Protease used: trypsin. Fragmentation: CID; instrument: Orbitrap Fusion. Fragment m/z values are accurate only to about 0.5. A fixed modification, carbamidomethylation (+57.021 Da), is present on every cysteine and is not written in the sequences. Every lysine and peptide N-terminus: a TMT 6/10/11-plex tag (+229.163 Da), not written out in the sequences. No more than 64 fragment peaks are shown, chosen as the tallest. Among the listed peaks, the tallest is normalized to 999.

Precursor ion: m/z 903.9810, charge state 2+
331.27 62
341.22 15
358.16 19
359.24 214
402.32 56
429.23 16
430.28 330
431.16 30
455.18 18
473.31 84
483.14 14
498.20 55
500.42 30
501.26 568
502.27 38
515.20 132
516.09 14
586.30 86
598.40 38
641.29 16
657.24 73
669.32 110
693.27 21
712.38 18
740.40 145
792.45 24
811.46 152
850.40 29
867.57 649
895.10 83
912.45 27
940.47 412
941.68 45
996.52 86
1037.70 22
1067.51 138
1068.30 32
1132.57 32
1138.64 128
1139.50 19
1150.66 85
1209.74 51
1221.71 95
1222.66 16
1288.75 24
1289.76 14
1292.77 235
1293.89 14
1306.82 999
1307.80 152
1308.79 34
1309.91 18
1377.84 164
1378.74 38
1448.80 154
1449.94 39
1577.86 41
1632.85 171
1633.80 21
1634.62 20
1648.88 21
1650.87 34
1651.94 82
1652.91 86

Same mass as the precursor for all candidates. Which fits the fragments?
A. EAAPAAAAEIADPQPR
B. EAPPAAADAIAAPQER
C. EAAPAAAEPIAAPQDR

C fits best. Tally of matched b and y ions: 15 for A, 6 for B and 24 for C.

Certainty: 0.99
Ions assigned:
mz,ion
331.27,a1+
359.24,b1+
402.32,a2+
430.28,b2+
431.16,b2+ M+1
473.31,a3+
498.20,y4-NH3+
501.26,b3+
502.27,b3+ M+1
515.20,y4+
516.09,y4+ M+1
586.30,y5+
598.40,b4+
657.24,y6+
669.32,b5+
740.40,b6+
811.46,b7+
850.40,y8-NH3+
867.57,y8+
895.10,prec-H2O++
912.45,a8+
940.47,b8+
996.52,y9+
1037.70,b9+
1067.51,y10+
1132.57,b10-H2O+
1138.64,y11+
1139.50,y11+ M+1
1150.66,b10+
1209.74,y12+
1221.71,b11+
1222.66,b11+ M+1
1288.75,y13-H2O+
1292.77,b12+
1293.89,b12+ M+1
1306.82,y13+
1307.80,y13+ M+1
1377.84,y14+
1378.74,y14+ M+1
1448.80,y15+
1449.94,y15+ M+1
1632.85,b15+
1633.80,b15+ M+1